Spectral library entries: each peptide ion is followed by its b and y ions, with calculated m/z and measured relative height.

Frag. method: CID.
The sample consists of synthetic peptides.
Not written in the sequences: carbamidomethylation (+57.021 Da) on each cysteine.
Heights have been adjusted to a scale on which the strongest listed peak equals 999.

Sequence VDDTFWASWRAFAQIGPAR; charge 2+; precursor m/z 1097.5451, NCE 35
343.209	4	y(3)
400.230	19	y(4)
465.761	2	y(9)^2+
513.314	16	y(5)
578.246	7	b(5)
632.791	13	b(10)^2+
636.852	34	y(11)^2+
641.373	24	y(6)
668.309	15	b(11)^2+
680.368	16	y(12)^2+
712.410	33	y(7)
715.886	9	y(13)^2+
741.844	22	b(12)^2+
764.325	16	b(6)
777.362	22	b(13)^2+
808.926	14	y(14)^2+
835.362	28	b(7)
841.392	17	b(14)^2+
859.478	52	y(8)
882.460	32	y(15)^2+
922.394	10	b(8)
926.444	44	b(16)^2+
930.516	110	y(9)
932.984	889	y(16)^2+
990.497	999	y(17)^2+
1010.489	16	b(18)^2+
1086.617	50	y(10)
1264.575	37	b(10)
1272.696	12	y(11)
1335.612	9	b(11)
1359.728	10	y(12)
1430.765	13	y(13)
1482.680	33	b(12)
1553.717	28	b(13)
1616.844	4	y(14)
1681.776	24	b(14)
1794.860	49	b(15)
1851.881	54	b(16)
1948.934	5	b(17)

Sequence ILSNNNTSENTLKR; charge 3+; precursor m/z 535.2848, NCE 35
175.119	1	y(1)
208.653	1	y(3)^2+
227.175	57	b(2)
259.176	1	y(4)^2+
303.214	1	y(2)
314.207	5	b(3)
316.198	4	y(5)^2+
380.719	1	y(6)^2+
416.298	2	y(3)
424.235	3	y(7)^2+
428.250	2	b(4)
474.759	4	y(8)^2+
517.346	5	y(4)
531.781	3	y(9)^2+
542.293	1	b(5)
588.802	17	y(10)^2+
631.389	3	y(5)
645.823	40	y(11)^2+
656.336	1	b(6)
689.339	999	y(12)^2+
745.882	68	y(13)^2+
757.384	1	b(7)
760.431	1	y(6)
844.416	1	b(8)
847.463	2	y(7)
948.511	1	y(8)
973.458	1	b(9)
1062.554	1	y(9)
1188.549	1	b(11)
1301.633	1	b(12)

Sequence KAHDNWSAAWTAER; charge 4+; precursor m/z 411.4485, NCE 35
169.103	9	b(3)^2+
175.119	17	y(1)
188.103	24	y(3)^2+
200.139	3	b(2)
226.616	29	b(4)^2+
238.627	117	y(4)^2+
251.454	3	b(6)^3+
280.465	3	b(7)^3+
283.638	36	b(5)^2+
304.144	105	b(8)^3+
304.162	105	y(2)
327.823	22	b(9)^3+
331.666	86	y(5)^2+
337.198	16	b(3)
367.185	59	y(6)^2+
375.199	396	y(3)
376.677	96	b(6)^2+
389.849	409	b(10)^3+
402.704	999	y(7)^2+
420.193	74	b(7)^2+
423.532	212	b(11)^3+
447.211	88	b(12)^3+
452.225	23	b(4)
455.712	206	b(8)^2+
476.246	191	y(4)
491.230	238	b(9)^2+
566.268	20	b(5)
584.270	245	b(10)^2+
596.281	8	y(10)^2+
634.794	85	b(11)^2+
662.326	17	y(5)
670.313	4	b(12)^2+
733.363	3	y(6)
752.347	6	b(6)
839.379	1	b(7)
910.417	6	b(8)
981.454	4	b(9)
1268.581	1	b(11)

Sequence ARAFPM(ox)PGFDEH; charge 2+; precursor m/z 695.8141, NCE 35
228.146	51	b(2)
285.119	375	y(2)
299.183	98	b(3)
351.148	12	y(6)^2+
394.200	20	b(7)^2+
400.146	260	y(3)
422.710	16	b(8)^2+
446.251	541	b(4)
473.192	29	y(8)^2+
496.245	55	b(9)^2+
543.304	78	b(5)
547.215	143	y(4)
553.758	38	b(10)^2+
582.245	99	y(10)^2+
604.236	98	y(5)
618.279	80	b(11)^2+
660.296	96	y(11)^2+
690.339	288	b(6)
701.289	300	y(6)
787.392	48	b(7)
844.413	120	b(8)
848.324	39	y(7)
945.377	413	y(8)
991.482	299	b(9)
1092.446	60	y(9)
1106.509	999	b(10)
1163.483	106	y(10)
1235.551	967	b(11)

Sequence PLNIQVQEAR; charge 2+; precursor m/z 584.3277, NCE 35
175.119	31	y(1)
211.144	206	b(2)
246.156	122	y(2)
301.666	3	y(5)^2+
325.187	475	b(3)
375.199	172	y(3)
422.238	30	y(7)^2+
438.271	266	b(4)
479.259	52	y(8)^2+
503.257	450	y(4)
535.801	79	y(9)^2+
566.330	400	b(5)
602.326	539	y(5)
665.398	194	b(6)
730.384	953	y(6)
793.457	70	b(7)
843.468	451	y(7)
922.499	85	b(8)
957.511	999	y(8)
993.536	46	b(9)
1070.595	86	y(9)

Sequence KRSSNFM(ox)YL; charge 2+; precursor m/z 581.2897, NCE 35
230.137	1	b(4)^2+
285.203	68	b(2)
287.159	8	b(5)^2+
295.165	396	y(2)
360.693	22	b(6)^2+
372.235	21	b(3)
434.211	327	b(7)^2+
442.201	189	y(3)
459.267	36	b(4)
515.742	999	b(8)^2+
517.242	31	y(8)^2+
589.269	10	y(4)
703.312	39	y(5)
720.379	210	b(6)
790.344	7	y(6)
867.414	521	b(7)
877.376	35	y(7)
1030.477	15	b(8)
1033.477	70	y(8)

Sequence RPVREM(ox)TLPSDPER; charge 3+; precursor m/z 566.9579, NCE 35
175.119	32	y(1)
177.118	1	b(3)^2+
201.111	2	y(3)^2+
254.161	8	b(2)
255.169	2	b(4)^2+
258.624	2	y(4)^2+
302.140	1	y(5)^2+
304.162	1	y(2)
319.690	9	b(5)^2+
350.667	5	y(6)^2+
353.230	2	b(3)
393.208	7	b(6)^2+
401.214	643	y(3)
407.209	3	y(7)^2+
443.732	5	b(7)^2+
500.274	14	b(8)^2+
509.331	13	b(4)
516.241	9	y(4)
531.250	25	y(9)^2+
548.800	95	b(9)^2+
592.316	6	b(10)^2+
595.772	4	y(10)^2+
603.273	7	y(5)
638.373	6	b(5)
649.830	999	b(11)^2+
700.326	23	y(6)
723.356	12	y(12)^2+
762.877	49	b(13)^2+
771.883	23	y(13)^2+
785.409	15	b(6)
813.410	3	y(7)
886.456	4	b(7)
914.458	4	y(8)
999.540	1	b(8)
1061.493	2	y(9)
1190.536	1	y(10)

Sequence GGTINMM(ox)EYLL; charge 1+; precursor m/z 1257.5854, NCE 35
408.249	15	y(3)
443.225	6	b(5)
537.292	5	y(4)
574.265	32	b(6)
684.327	90	y(5)
721.301	54	b(7)
815.368	119	y(6)
850.343	114	b(8)
929.411	58	y(7)
1013.407	418	b(9)
1042.495	23	y(8)
1126.491	999	b(10)
1143.542	20	y(9)
1200.564	3	y(10)

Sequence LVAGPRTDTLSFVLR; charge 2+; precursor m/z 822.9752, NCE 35
284.197	45	b(3)
288.203	30	y(2)
341.218	27	b(4)
348.214	14	b(7)^2+
387.271	32	y(3)
418.255	22	y(7)^2+
438.271	16	b(5)
456.251	28	b(9)^2+
526.293	25	y(9)^2+
534.340	80	y(4)
556.309	25	b(11)^2+
594.372	81	b(6)
604.343	51	y(10)^2+
621.372	130	y(5)
652.870	87	y(11)^2+
679.377	31	b(13)^2+
681.380	61	y(12)^2+
695.420	58	b(7)
716.899	84	y(13)^2+
734.456	156	y(6)
735.919	48	b(14)^2+
766.433	105	y(14)^2+
810.447	896	b(8)
835.504	999	y(7)
911.495	60	b(9)
950.531	128	y(8)
1024.579	123	b(10)
1051.578	274	y(9)
1111.611	137	b(11)
1207.679	16	y(10)
1258.679	237	b(12)
1357.747	237	b(13)
1361.754	9	y(12)
1432.791	2	y(13)
1470.832	380	b(14)

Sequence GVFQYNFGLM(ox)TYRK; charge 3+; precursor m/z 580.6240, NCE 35
284.166	1	y(4)^2+
303.214	2	y(2)
304.166	35	b(3)
357.684	3	y(5)^2+
414.226	7	y(6)^2+
432.224	24	b(4)
442.737	7	y(7)^2+
466.277	3	y(3)
516.271	9	y(8)^2+
567.325	4	y(4)
573.292	40	y(9)^2+
595.287	10	b(5)
654.824	392	y(10)^2+
709.330	1	b(6)
714.360	2	y(5)
718.853	343	y(11)^2+
792.387	999	y(12)^2+
797.380	5	b(13)^2+
827.444	1	y(6)
841.922	1	y(13)^2+
856.399	2	b(7)
884.466	1	y(7)
913.420	8	b(8)
1026.504	1	b(9)
1031.534	1	y(8)
1145.577	1	y(9)
1173.540	1	b(10)

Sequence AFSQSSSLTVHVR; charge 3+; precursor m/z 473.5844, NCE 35
175.119	10	y(1)
206.127	5	y(3)^2+
219.113	98	b(2)
255.661	8	y(4)^2+
274.187	6	y(2)
306.145	39	b(3)
306.185	39	y(5)^2+
362.727	8	y(6)^2+
406.243	12	y(7)^2+
411.246	19	y(3)
434.203	11	b(4)
449.759	81	y(8)^2+
493.275	106	y(9)^2+
510.315	14	y(4)
521.235	8	b(5)
557.304	69	y(10)^2+
573.283	19	b(11)^2+
600.820	999	y(11)^2+
608.267	3	b(6)
611.362	17	y(5)
622.817	1	b(12)^2+
674.354	19	y(12)^2+
695.299	2	b(7)
724.446	2	y(6)
808.384	136	b(8)
811.478	2	y(7)
898.510	1	y(8)
909.431	1	b(9)
985.543	1	y(9)
1113.601	1	y(10)
1145.559	1	b(11)

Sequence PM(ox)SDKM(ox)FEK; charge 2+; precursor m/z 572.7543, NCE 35
245.095	119	b(2)
276.155	122	y(2)
288.128	23	b(5)^2+
332.127	59	b(3)
361.646	61	b(6)^2+
407.194	44	y(6)^2+
423.224	97	y(3)
435.180	85	b(7)^2+
447.154	999	b(4)
450.710	117	y(7)^2+
499.702	324	b(8)^2+
524.228	522	y(8)^2+
698.354	502	y(5)
722.285	17	b(6)
813.381	61	y(6)
869.353	419	b(7)
900.413	569	y(7)
998.396	319	b(8)
1047.448	20	y(8)